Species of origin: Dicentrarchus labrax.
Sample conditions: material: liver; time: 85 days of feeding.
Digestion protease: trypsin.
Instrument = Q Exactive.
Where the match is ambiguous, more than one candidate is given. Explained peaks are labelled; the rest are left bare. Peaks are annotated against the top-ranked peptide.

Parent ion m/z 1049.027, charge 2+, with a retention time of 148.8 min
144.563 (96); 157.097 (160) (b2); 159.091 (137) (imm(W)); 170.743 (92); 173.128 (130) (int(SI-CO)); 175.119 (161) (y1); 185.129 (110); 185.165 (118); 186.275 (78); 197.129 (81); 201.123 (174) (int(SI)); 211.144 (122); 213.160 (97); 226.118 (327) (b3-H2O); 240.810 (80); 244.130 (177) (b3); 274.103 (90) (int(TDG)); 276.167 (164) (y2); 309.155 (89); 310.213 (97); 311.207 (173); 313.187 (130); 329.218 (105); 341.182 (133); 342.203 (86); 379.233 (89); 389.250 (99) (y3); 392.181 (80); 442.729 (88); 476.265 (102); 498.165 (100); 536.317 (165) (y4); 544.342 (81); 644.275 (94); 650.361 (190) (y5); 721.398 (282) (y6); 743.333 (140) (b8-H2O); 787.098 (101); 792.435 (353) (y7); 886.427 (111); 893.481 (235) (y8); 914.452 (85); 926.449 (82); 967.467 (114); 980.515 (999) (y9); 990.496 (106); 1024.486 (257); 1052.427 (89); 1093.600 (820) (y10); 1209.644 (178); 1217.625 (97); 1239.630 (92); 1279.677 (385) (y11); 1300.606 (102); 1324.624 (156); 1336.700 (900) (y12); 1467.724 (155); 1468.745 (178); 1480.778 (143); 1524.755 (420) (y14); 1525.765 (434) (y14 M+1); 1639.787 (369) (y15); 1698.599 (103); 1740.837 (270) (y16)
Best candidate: VGSITDGMGWLSTAANFLTR
How sure: high
Intensity explained: 63%
Bond coverage: 17 of 19
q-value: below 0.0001
From protein: Armadillo repeat-containing protein 1 (ARMC1, E6ZIQ9)
Location: 253-272
Organism: Dicentrarchus labrax
Residues the ladder does not order: V1-G2, G7-M8